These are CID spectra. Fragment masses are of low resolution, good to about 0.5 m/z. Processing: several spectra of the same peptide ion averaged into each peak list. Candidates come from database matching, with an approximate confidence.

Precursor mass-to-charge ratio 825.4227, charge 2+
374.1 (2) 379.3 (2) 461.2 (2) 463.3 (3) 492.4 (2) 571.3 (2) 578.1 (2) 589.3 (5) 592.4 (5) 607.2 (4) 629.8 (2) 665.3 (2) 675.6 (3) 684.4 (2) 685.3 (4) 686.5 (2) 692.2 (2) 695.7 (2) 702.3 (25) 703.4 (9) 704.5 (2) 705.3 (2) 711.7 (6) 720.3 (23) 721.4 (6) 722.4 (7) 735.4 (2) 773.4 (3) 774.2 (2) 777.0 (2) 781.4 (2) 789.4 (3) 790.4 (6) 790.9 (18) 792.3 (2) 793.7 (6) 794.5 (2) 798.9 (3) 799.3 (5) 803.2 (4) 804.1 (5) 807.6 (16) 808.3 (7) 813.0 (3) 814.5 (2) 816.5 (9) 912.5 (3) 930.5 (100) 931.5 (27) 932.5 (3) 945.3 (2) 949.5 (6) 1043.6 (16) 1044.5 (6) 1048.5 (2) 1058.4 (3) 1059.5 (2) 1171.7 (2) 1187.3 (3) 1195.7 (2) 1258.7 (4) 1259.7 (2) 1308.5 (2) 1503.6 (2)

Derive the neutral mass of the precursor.
The calculation (m/z − 1.00728) × 2 returns 1648.831 Da.

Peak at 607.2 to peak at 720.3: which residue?
The residue mass of leucine or isoleucine (L/I) is 113.1, which matches the gap of 113.1.

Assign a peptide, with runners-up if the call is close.
EVYSQIPQIEGSTAK
Confidence in the match: 99%
Alternatives: n/a

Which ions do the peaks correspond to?
mz,ion
463.3,y5
592.4,y6
705.3,y7
930.5,y9
1043.6,y10
1258.7,y12
607.2,b5
720.3,b6
912.5,y9-H2O
461.2,b4-H2O
589.3,b5-H2O
702.3,b6-H2O
789.4,a7
816.5,parent-H2O++
721.4,b6 isotope
931.5,y9 isotope
1044.5,y10 isotope
1259.7,y12 isotope

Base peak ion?
m/z: 930.5 | Ion: y9 | Description: the last 9 residues (PQIEGSTAK), charge 1+